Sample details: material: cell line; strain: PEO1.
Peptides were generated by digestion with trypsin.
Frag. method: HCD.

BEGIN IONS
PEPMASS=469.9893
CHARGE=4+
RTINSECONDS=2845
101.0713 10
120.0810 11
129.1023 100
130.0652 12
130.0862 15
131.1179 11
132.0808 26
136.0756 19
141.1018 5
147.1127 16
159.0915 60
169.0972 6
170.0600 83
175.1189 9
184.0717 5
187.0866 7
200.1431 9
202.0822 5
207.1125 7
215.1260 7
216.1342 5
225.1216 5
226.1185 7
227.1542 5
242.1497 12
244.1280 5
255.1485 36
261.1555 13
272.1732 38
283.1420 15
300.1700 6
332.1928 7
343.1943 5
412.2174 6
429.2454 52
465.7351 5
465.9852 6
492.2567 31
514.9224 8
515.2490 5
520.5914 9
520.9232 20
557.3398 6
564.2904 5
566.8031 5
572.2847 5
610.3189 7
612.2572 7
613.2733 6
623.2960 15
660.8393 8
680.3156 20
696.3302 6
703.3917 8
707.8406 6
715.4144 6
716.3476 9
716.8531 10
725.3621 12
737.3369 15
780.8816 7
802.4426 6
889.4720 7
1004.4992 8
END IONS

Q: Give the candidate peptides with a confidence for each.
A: WLQETSKDSSGTKPANK
Estimated probability: 0.99

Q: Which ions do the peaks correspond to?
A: 147.1127: y(1) | 261.1555: y(2) | 332.1928: y(3) | 429.2454: y(4) | 215.1260: y(4)²⁺ | 557.3398: y(5) | 715.4144: y(7) | 802.4426: y(8) | 889.4720: y(9) | 1004.4992: y(10) | 566.8031: y(11)²⁺ | 610.3189: y(12)²⁺ | 660.8393: y(13)²⁺ | 725.3621: y(14)²⁺ | 564.2904: y(16)³⁺ | 300.1700: b(2) | 129.1023: y(1)-H2O | 130.0862: y(1)-NH3 | 244.1280: y(2)-NH3 | 412.2174: y(4)-NH3 | 716.8531: y(14)-NH3²⁺ | 780.8816: y(15)-NH3²⁺ | 716.3476: b(13)-NH3²⁺ | 272.1732: a(2) | 465.7351: prec-NH3⁴⁺ | 283.1420: internal PAN | 101.0713: immonium Q | 159.0915: immonium W | 465.9852: prec-NH3⁴⁺ iso1
Likely interfering peptide: GGSGGMGYPR, charge 2, m/z 469.71; its peaks: 175.1189: y(1) | 202.0822: b(3) | 492.2567: y(4) | 623.2960: y(5) | 680.3156: y(6) | 737.3369: y(7)